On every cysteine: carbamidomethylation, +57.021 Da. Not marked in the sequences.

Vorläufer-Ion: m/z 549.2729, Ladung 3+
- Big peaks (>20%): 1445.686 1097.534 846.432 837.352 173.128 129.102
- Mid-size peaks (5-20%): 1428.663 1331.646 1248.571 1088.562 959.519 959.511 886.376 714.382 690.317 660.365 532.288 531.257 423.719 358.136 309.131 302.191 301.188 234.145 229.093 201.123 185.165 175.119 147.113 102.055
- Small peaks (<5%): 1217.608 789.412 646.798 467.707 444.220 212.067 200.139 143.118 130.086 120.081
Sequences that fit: {"SINNEELGEGDNKVK": "99%"}
Modifications: none; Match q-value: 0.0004; Order not fixed by the main ion series: S1-I2, G10-V14
Identified fragments: 102.055: immonium E, 129.102: y1-H2O, 130.086: y1-NH3, 147.113: y1, 173.128: a2, 201.123: b2, 229.093: int(NN), 358.136: int(NNE), 423.719: y8²⁺, 660.365: y6, 789.412: y7, 846.432: y8, 959.519: y9, 1088.562: y10, 1217.608: y11, 1331.646: y12, 1428.663: y13-NH3, 1445.686: y13

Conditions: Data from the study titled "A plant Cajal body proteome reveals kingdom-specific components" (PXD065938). Organism(s): Nicotiana benthamiana. The sample: material: leaf nuclear fractions and isolated Cajal bodies; extract: fluorescence-activated sorted nuclei and particles, crosslink reversed; method: label-free, Orbitrap Exploris 480, top20 HCD; pooled peak list. The enzyme used for digestion was trypsin. Fragments with a clear isotope pattern were recalculated as singly charged ions.